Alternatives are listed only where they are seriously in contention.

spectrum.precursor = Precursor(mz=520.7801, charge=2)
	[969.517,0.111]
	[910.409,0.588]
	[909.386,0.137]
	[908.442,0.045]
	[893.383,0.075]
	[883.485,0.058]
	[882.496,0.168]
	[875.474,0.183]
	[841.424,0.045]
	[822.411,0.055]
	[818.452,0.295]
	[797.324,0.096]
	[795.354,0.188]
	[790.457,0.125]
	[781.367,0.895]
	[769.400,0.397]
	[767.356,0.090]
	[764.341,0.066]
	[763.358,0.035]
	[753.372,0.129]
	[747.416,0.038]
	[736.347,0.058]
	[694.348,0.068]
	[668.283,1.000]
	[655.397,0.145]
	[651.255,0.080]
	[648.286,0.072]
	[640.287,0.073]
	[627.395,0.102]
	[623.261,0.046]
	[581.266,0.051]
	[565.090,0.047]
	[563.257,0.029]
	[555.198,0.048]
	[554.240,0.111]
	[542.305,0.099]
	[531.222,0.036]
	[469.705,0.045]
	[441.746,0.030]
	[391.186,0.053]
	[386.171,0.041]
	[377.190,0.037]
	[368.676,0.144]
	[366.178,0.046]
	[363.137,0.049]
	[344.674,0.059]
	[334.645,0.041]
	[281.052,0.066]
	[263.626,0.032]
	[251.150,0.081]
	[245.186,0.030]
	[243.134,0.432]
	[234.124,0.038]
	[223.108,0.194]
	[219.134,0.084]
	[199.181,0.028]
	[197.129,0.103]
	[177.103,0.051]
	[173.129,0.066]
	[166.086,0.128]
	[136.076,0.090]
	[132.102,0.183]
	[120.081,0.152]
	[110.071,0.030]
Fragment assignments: 166.086 -> y1; 223.108 -> y2; 386.171 -> y3; 769.400 -> y6; 441.746 -> y7 2+; 969.517 -> y8; 542.305 -> b5; 818.452 -> b7; 875.474 -> b8; 790.457 -> a7; 120.081 -> imm F; 136.076 -> imm Y
Ranked matches: {"ASINRIYGF": "confident"}
PTMs: none; Molecular formula: C48H73N13O13; Error: +0.5 ppm; Explained intensity: 22%; Neutral mass: 1039.546 Da; Order taken from the database: N4-R5
Further peaks fit a co-eluting peptide: IHDGMNLEL (2+, m/z 521.26): 132.102 -> y1; 251.150 -> b2; 366.178 -> b3; 554.240 -> b5; 668.283 -> b6; 781.367 -> b7; 910.409 -> b8

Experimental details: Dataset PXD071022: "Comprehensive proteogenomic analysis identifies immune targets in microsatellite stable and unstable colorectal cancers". Sample source (organism): Homo sapiens. Recorded for this sample: material: primary tumor tissue (colon); clinical group: colorectal adenocarcinoma; extract: HLA class I peptides (W6/32 immunoprecipitation). These are peptides measured without any protease digest. Instrument used: Orbitrap Ascend.